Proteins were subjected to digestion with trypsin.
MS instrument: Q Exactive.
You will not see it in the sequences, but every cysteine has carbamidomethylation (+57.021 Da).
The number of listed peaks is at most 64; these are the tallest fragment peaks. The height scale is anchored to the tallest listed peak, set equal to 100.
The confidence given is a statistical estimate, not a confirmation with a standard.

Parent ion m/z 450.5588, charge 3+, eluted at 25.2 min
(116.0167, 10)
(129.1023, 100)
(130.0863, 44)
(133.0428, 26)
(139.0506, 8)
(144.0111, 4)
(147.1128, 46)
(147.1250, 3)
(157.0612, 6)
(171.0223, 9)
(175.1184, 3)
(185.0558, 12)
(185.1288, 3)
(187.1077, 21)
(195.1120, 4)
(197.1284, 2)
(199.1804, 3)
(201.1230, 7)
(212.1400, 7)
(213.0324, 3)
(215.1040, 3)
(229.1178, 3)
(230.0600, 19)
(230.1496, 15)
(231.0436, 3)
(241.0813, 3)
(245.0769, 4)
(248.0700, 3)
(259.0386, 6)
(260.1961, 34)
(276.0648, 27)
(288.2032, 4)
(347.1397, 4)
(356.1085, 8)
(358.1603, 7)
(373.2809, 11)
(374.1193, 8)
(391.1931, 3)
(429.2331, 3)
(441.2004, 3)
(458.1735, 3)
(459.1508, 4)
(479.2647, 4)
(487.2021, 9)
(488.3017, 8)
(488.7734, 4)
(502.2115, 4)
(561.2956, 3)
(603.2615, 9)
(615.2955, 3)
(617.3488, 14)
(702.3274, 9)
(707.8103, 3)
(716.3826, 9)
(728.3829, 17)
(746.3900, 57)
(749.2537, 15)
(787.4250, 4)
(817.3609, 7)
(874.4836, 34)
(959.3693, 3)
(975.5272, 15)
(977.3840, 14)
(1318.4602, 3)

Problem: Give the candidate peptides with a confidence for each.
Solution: CDVTKEEDILK
Confidence: very high, 99%

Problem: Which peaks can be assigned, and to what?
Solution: 147.1128 y1, 260.1961 y2, 373.2809 y3, 488.3017 y4, 617.3488 y5, 746.3900 y6, 874.4836 y7, 975.5272 y8, 276.0648 b2, 977.3840 b8, 129.1023 y1-H2O, 130.0863 y1-NH3, 728.3829 y6-H2O, 429.2331 y7-NH3^2+, 479.2647 y8-H2O^2+, 458.1735 b4-H2O, 358.1603 b6-H2O^2+, 959.3693 b8-H2O, 133.0428 a1, 248.0700 a2, 347.1397 a3, 187.1077 int. DV-CO, 201.1230 int. VT, 212.1400 int. TK-H2O, 215.1040 int. DV, 229.1178 int. DI, 230.1496 int. TK, 245.0769 int. ED, 356.1085 int. EED-H2O, 374.1193 int. EED, 487.2021 int. EEDI, 502.2115 int. KEED

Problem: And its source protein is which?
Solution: Farnesol dehydrogenase (LOC412458, A0A7M7MPK3), residues 60 to 70.

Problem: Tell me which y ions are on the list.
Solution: y1, y2, y3, y4, y5, y6, y7 and y8.

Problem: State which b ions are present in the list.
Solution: b2 and b8.

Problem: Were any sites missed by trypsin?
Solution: No cut occurred after K5, so the count is 1.